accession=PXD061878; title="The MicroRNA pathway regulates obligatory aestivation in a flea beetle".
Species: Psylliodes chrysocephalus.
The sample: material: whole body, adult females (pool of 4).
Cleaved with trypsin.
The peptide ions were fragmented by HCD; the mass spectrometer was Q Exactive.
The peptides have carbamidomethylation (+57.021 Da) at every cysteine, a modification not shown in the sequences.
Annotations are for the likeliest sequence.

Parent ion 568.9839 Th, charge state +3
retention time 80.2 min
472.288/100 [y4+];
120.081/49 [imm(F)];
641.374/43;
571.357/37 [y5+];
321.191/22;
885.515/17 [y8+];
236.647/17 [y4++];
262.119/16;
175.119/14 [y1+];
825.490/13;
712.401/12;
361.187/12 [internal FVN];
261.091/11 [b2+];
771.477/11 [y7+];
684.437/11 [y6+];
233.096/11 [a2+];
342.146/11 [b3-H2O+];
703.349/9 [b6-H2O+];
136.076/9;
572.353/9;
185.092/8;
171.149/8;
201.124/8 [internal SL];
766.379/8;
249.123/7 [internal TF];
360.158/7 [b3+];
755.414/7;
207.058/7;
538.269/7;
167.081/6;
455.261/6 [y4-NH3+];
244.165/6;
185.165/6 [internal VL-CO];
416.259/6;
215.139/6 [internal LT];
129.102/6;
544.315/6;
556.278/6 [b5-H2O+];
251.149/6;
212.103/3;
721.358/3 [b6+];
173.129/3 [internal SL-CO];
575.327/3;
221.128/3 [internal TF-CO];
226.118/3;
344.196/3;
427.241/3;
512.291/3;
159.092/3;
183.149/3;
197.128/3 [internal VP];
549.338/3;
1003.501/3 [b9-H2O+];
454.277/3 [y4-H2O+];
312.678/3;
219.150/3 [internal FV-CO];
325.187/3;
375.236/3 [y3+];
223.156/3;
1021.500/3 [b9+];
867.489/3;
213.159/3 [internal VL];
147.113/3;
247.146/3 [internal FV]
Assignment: EMVLTFVNSLVPTVR 99%
Modifications: none; Theoretical neutral mass: 1703.9280 Da; Precursor error: +1.1 ppm; Intensity explained: 61%; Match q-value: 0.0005; Source protein: TOG domain-containing protein (PSYICH_LOCUS787, A0A9P0G645); Measured neutral mass: 1703.930 Da; Stretches of unproven order: E1-M2, L4-F6, T13-V14